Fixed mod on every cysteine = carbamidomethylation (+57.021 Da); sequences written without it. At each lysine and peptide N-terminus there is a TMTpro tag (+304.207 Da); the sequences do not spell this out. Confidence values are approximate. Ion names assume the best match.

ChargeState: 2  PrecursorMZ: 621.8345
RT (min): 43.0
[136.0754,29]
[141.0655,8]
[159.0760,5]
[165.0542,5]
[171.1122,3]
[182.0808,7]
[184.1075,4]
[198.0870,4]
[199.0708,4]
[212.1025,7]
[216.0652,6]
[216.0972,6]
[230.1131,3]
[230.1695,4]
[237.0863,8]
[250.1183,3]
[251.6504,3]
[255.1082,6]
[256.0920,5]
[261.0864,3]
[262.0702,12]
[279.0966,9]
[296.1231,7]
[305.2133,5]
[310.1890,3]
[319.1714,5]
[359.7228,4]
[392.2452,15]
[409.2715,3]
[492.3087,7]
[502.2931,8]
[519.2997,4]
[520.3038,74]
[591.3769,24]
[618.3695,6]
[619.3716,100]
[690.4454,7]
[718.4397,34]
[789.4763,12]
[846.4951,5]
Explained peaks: 182.08: y1 +Y, 296.12: y2 +N, 392.25: b1 +S, 520.30: b2 +Q, 619.37: b3 +V, 718.44: b4 +V, 789.48: b5 +A, 846.50: b6 +G, 279.10: y2-NH3, 502.29: b2-H2O, 492.31: a2, 591.38: a3, 690.45: a4, 141.07: int GT-H2O, 159.08: int GT, 171.11: int VA, 198.09: int TN-H2O, 212.10: int AGT-H2O, 216.10: int TN, 230.11: int AGT, 136.08: imm(Y), 305.21: intact tag
Plausible peptides:
1) SQVVAGTNY, probability 99%
Formula: C48[13C]7H88N12[15N]2O18 | Protein: Cystatin-B (CSTB, P04080) | Position in protein: 45-53 | Organism: Homo sapiens | Peptide ends: one end was not made by the enzyme | Residues the ladder does not order: none

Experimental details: Species of origin: Homo sapiens. Recorded for this sample: strain: PC3; fraction: 5. The peptides result from digestion with trypsin. Measured on Q Exactive (HCD).